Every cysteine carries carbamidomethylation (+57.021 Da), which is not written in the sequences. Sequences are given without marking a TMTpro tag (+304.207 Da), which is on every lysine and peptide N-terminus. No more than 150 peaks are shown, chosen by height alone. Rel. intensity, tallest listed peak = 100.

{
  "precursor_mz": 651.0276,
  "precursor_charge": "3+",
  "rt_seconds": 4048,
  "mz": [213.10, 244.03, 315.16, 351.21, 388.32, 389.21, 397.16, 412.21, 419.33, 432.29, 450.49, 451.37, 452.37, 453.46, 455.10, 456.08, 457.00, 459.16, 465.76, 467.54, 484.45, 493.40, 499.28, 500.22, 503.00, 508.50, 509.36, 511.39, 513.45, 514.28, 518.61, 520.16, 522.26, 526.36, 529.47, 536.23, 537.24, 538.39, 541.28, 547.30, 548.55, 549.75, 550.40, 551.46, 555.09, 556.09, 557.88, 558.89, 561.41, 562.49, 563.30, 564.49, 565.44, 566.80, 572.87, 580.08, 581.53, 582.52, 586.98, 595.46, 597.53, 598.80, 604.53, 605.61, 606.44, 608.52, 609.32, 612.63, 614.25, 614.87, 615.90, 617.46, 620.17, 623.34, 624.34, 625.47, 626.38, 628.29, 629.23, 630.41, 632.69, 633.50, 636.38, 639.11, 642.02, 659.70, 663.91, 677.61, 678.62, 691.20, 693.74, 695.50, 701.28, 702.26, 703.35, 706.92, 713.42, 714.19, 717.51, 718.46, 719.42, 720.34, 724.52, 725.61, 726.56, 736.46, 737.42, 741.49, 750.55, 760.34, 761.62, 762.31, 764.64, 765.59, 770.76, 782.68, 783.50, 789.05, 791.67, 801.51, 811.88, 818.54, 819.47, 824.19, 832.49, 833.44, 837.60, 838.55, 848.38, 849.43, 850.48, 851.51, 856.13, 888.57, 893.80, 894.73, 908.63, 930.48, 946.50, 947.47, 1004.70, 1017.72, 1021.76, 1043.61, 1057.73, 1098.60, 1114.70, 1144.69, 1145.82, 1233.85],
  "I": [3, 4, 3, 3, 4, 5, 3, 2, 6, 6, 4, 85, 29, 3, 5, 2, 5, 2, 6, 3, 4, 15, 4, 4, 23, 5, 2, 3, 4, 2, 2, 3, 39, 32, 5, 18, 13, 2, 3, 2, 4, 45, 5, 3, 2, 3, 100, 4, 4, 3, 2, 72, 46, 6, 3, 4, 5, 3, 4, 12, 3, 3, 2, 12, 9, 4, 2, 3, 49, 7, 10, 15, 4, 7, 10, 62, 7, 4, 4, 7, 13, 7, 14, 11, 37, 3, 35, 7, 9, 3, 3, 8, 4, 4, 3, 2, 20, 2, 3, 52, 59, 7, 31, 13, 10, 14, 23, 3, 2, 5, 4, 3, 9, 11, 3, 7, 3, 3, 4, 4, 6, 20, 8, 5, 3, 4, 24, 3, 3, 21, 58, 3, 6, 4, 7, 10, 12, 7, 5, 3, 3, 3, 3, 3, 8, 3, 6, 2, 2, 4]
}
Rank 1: QNGNPDLALVVNT[Dehydrated]GPR 80% or something unlisted 20%
Measured neutral mass: 1950.061 Da
Peak identities: 526.36: y5, 557.88: b8 2+, 605.61: b9-H2O 2+, 614.25: b9 2+, 617.46: y12 2+, 625.47: y6, 626.38: y6 isotope, 663.91: b10 2+, 713.42: b11 2+, 718.46: b4, 724.52: y7, 725.61: y7 isotope, 837.60: y8, 838.55: y8 isotope, 908.63: y9, 930.48: b6, 1021.76: y10, 1043.61: b7, 1114.70: b8, 1233.85: y12

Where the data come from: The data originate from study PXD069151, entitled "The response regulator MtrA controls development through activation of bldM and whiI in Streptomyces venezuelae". The sample is from Streptomyces venezuelae. Sample details: strain: NRRL B-65442; material: mycelium from agar colonies; time: 5 days; mixed channels: wild type and mtrA deletion, each on MYM agar and R2YE agar; genome: NZ_CP018074.1. The protease used was trypsin. MS2 spectra: CID, acquired on Orbitrap Eclipse. Fragment tolerance: 0.5 m/z.